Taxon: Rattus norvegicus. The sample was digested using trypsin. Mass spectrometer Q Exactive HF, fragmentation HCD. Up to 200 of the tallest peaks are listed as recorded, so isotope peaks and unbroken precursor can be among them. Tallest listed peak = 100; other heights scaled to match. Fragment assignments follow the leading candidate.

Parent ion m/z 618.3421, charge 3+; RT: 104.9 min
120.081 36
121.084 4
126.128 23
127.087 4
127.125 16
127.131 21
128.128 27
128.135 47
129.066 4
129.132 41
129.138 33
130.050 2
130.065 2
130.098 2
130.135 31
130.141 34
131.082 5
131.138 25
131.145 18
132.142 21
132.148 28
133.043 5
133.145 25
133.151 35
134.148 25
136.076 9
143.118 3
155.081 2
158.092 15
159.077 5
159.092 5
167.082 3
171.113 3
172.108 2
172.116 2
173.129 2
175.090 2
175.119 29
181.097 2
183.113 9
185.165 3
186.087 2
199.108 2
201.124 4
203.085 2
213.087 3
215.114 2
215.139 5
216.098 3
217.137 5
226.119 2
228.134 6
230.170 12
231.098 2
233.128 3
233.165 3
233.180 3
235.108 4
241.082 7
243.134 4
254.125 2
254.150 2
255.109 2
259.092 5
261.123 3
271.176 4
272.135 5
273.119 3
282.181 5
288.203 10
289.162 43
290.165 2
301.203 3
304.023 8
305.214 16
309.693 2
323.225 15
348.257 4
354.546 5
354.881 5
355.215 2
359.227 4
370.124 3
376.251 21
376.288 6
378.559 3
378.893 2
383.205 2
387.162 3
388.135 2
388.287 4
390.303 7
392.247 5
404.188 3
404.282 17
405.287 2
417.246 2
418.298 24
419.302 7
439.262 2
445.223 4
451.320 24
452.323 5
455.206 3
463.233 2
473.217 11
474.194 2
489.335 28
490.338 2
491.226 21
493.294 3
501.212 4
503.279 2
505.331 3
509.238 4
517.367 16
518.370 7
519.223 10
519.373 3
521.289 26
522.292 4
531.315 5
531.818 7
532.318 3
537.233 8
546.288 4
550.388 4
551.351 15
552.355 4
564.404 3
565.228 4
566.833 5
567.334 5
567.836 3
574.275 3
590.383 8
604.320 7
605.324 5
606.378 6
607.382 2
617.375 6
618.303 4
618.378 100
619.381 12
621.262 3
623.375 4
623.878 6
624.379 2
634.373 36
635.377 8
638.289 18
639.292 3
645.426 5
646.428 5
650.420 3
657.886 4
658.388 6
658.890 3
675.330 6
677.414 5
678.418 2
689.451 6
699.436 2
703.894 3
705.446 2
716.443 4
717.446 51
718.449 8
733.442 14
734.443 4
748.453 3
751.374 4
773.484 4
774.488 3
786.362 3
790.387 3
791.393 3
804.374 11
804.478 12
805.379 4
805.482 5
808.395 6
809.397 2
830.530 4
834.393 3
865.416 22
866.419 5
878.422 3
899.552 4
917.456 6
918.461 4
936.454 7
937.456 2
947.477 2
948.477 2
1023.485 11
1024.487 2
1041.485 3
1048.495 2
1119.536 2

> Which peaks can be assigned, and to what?
120.081 (imm F), 121.084 (imm F M+1), 126.128 (reporter), 127.125 (reporter), 127.131 (reporter), 128.128 (reporter), 128.135 (reporter), 129.132 (reporter), 129.138 (reporter), 130.135 (reporter), 130.141 (reporter), 131.138 (reporter), 131.145 (reporter), 132.142 (reporter), 132.148 (reporter), 133.145 (reporter), 133.151 (reporter), 134.148 (reporter), 158.092 (y1-17), 175.119 (y1), 186.087 (int(AGG)), 215.114 (y2-17), 216.098 (int(SAG)), 228.134 (int(GGL)), 272.135 (y3-17), 273.119 (int(SAGG)), 289.162 (y3), 290.165 (y3 M+1), 305.214 (cleaved tag), 348.257 (a1), 376.251 (b1), 387.162 (y4-17), 404.188 (y4), 474.194 (y5-17), 489.335 (b2), 490.338 (b2 M+1), 590.383 (a3), 621.262 (y6-17), 638.289 (y6), 639.292 (y6 M+1), 689.451 (a4), 699.436 (b4-18), 717.446 (b4), 718.449 (b4 M+1), 751.374 (y7), 790.387 (y8-18), 808.395 (y8), 809.397 (y8 M+1), 830.530 (b5), 865.416 (y9), 866.419 (y9 M+1), 899.552 (b6-18), 936.454 (y10), 937.456 (y10 M+1), 1023.485 (y11), 1024.487 (y11 M+1), 1119.536 (y12-17)

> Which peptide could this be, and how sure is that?
(tmtpro)-ALEVLSAGGLFSDGGR - secure

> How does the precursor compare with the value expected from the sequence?
The deviation from the calculated m/z of 618.3411 is +1.6 ppm.

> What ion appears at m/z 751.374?
The peak at m/z 751.374 is assigned to y7, which represents the last 7 residues (LFSDGGR), charge 1+.